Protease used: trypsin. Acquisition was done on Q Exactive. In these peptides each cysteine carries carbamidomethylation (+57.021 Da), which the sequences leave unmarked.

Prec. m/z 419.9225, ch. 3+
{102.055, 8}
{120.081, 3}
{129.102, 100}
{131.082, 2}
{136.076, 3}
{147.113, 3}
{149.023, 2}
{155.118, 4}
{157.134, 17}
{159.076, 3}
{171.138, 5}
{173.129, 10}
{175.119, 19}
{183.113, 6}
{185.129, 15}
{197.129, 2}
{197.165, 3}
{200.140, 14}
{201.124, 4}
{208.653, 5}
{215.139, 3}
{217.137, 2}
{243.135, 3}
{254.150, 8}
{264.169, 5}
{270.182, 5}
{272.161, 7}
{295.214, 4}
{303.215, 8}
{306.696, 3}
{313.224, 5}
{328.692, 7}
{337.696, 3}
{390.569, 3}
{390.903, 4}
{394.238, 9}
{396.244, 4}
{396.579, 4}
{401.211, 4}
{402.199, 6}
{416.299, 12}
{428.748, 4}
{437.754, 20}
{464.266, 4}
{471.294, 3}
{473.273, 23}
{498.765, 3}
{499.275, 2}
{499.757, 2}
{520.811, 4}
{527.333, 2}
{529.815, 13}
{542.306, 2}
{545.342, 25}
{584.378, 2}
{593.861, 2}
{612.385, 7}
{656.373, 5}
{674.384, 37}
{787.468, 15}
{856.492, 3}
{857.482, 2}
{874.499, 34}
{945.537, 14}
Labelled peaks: y1 at 175.119; y2 at 303.215; y3 at 416.299; y3²⁺ at 208.653; y4 at 545.342; y5 at 674.384; y5²⁺ at 337.696; y6 at 787.468; y6²⁺ at 394.238; y7 at 874.499; y7²⁺ at 437.754; y8 at 945.537; y8²⁺ at 473.273; y9²⁺ at 529.815; y10²⁺ at 593.861; y10³⁺ at 396.244; b2 at 200.140; b3 at 313.224; b5 at 471.294; b6 at 584.378; y4-H2O at 527.333; y4-H2O²⁺ at 264.169; y5-H2O at 656.373; y5-H2O²⁺ at 328.692; y7-H2O at 856.492; y7-NH3 at 857.482; y7-H2O²⁺ at 428.748; y8-H2O²⁺ at 464.266; y9-H2O²⁺ at 520.811; b2-NH3 at 183.113; b3-H2O at 295.214; AS-CO internal at 131.082; LA-CO internal at 157.134; AS internal at 159.076; SL-CO internal at 173.129; LA internal at 185.129; SL internal at 201.124; LE-CO internal at 215.139; LE internal at 243.135; LAS-H2O internal at 254.150; LAS internal at 272.161; Imm-E at 102.055; y10³⁺ M+1 at 396.579
Sequence: AKLASLEELKR
Confidence in the match: secure
Mods: none
Monoisotopic mass: 1256.7452 Da
Cleavages seen: 10 of 10